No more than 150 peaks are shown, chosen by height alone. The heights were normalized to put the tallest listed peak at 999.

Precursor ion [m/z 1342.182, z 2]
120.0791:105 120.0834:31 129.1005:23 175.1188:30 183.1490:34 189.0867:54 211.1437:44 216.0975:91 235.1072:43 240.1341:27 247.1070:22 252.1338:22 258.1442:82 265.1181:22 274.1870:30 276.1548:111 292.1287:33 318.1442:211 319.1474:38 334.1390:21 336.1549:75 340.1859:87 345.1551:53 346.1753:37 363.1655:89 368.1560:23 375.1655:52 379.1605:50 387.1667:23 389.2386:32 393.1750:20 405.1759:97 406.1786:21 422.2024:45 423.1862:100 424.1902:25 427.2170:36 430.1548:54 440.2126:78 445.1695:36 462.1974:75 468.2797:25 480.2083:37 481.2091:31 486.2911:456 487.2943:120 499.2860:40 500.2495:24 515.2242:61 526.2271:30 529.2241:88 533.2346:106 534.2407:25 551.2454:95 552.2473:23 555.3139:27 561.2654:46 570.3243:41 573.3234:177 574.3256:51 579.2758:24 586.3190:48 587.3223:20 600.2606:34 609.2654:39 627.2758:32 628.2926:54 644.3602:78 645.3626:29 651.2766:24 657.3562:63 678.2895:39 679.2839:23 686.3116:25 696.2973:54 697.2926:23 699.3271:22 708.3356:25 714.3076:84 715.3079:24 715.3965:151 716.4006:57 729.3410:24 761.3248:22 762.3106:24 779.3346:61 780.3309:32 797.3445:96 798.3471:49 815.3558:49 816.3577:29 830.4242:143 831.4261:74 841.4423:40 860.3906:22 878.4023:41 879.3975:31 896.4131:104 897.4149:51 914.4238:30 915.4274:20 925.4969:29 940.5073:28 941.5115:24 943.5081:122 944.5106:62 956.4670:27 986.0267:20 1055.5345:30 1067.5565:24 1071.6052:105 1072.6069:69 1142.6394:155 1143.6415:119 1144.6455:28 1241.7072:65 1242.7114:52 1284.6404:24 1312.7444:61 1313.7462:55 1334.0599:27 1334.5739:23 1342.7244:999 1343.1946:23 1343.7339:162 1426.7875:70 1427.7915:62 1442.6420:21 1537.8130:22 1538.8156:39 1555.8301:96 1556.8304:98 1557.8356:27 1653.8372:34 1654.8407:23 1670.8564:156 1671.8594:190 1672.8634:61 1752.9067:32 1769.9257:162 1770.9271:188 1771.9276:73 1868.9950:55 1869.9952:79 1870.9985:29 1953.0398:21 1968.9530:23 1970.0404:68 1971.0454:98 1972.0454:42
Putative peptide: STFSQYTVVDENAVAKIDAASPLEK
Conf.: 99%
Molecular formula: C118H187N29O42
Calculated monoisotopic mass: 2682.3388 Da
Order not shown by the fragments: S1-T2, E24-K25
Peak identities: imm(F) 120.0791 | y(1)-H2O 129.1005 | int PL-CO 183.1490 | b(2) 189.0867 | int PL 211.1437 | int SQ 216.0975 | int FS 235.1072 | int YT-H2O 247.1070 | y(2)-H2O 258.1442 | int YT 265.1181 | y(2) 276.1548 | int QY 292.1287 | b(3)-H2O 318.1442 | b(3)-H2O isotope 319.1474 | b(3) 336.1549 | int PLE 340.1859 | int FSQ-H2O 345.1551 | int FSQ 363.1655 | int QYT-H2O 375.1655 | int SQY 379.1605 | y(3) 389.2386 | int QYT 393.1750 | b(4)-H2O 405.1759 | b(4)-H2O isotope 406.1786 | b(4) 423.1862 | b(4) isotope 424.1902 | int SPLE 427.2170 | int DENA 430.1548 | y(4)-H2O 468.2797 | int SQYT 480.2083 | y(4) 486.2911 | y(4) isotope 487.2943 | int FSQY 526.2271 | b(5)-H2O 533.2346 | b(5)-H2O isotope 534.2407 | b(5) 551.2454 | b(5) isotope 552.2473 | y(5)-H2O 555.3139 | y(5) 573.3234 | y(5) isotope 574.3256 | y(6) 644.3602 | y(6) isotope 645.3626 | a(6) 686.3116 | b(6)-H2O 696.2973 | b(6) 714.3076 | b(6) isotope 715.3079 | y(7) 715.3965 | y(7) isotope 716.4006 | b(7)-H2O 797.3445 | b(7)-H2O isotope 798.3471 | b(7) 815.3558 | b(7) isotope 816.3577 | y(8) 830.4242 | y(8) isotope 831.4261 | b(8)-H2O 896.4131 | b(8)-H2O isotope 897.4149 | b(8) 914.4238 | b(8) isotope 915.4274 | y(9)-H2O 925.4969 | y(9) 943.5081 | y(9) isotope 944.5106 | y(10) 1071.6052 | y(10) isotope 1072.6069 | y(11) 1142.6394 | y(11) isotope 1143.6415 | y(11) 2nd isotope 1144.6455 | y(12) 1241.7072 | y(12) isotope 1242.7114 | y(13) 1312.7444 | y(13) isotope 1313.7462 | y(14) 1426.7875 | y(14) isotope 1427.7915 | b(13) 1442.6420 | y(15)-H2O 1537.8130 | y(15)-NH3 1538.8156 | y(15) 1555.8301 | y(15) isotope 1556.8304 | y(15) 2nd isotope 1557.8356 | y(16)-NH3 1653.8372 | y(16)-NH3 isotope 1654.8407 | y(16) 1670.8564 | y(16) isotope 1671.8594 | y(16) 2nd isotope 1672.8634 | y(17)-NH3 1752.9067 | y(17) 1769.9257 | y(17) isotope 1770.9271 | y(17) 2nd isotope 1771.9276 | y(18) 1868.9950 | y(18) isotope 1869.9952 | y(18) 2nd isotope 1870.9985 | b(18) 1968.9530 | y(19) 1970.0404 | y(19) isotope 1971.0454 | y(19) 2nd isotope 1972.0454

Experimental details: Derived from Homo sapiens. The sample: clinical group: histologically normal; time: fetal; material: liver; extract: basic reversed-phase peptide fractionation; method: basic reversed-phase fractionation, LTQ Orbitrap Elite; fraction: 07. Fragmentation technique: HCD.